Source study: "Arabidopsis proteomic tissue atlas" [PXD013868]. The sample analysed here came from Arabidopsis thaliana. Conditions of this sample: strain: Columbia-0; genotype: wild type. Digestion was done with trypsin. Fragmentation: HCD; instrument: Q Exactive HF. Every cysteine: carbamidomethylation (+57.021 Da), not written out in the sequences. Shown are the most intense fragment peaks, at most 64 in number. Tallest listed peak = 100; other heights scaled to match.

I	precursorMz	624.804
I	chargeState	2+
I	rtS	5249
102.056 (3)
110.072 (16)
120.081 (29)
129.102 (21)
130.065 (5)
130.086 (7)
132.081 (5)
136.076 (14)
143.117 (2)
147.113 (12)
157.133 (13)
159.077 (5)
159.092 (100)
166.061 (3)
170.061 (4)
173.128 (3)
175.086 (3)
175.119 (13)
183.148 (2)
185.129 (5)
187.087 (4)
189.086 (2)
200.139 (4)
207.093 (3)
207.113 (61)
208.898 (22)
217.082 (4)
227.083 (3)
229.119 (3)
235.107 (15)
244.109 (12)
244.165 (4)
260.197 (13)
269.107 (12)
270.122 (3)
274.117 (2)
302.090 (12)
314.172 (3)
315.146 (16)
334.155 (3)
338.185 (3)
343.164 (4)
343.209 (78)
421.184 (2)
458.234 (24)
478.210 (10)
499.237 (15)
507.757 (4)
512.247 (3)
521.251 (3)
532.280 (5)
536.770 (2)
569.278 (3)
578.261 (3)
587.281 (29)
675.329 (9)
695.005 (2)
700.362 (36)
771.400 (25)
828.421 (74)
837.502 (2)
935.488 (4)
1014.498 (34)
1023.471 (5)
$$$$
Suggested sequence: SFWGALEDPAR
How sure: almost certain, 99%
Other candidates: nothing close
Modified residues: none
Formula: C57H81N15O17
Theoretical neutral mass: 1247.5935 Da
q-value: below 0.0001
Precursor neutral mass: 1247.593 Da
Interpreted peaks: 175.119 = y1; 343.209 = y3; 458.234 = y4; 587.281 = y5; 700.362 = y6; 771.400 = y7; 828.421 = y8; 1014.498 = y9; 507.757 = y9++; 235.107 = b2; 421.184 = b3; 478.210 = b4; 499.237 = y9-NH3++; 207.113 = a2; 157.133 = internal AL-CO; 185.129 = internal AL; 244.109 = internal WG; 314.172 = internal ALE; 315.146 = internal WGA; 334.155 = internal FW; 102.056 = imm(E); 120.081 = imm(F); 159.092 = imm(W)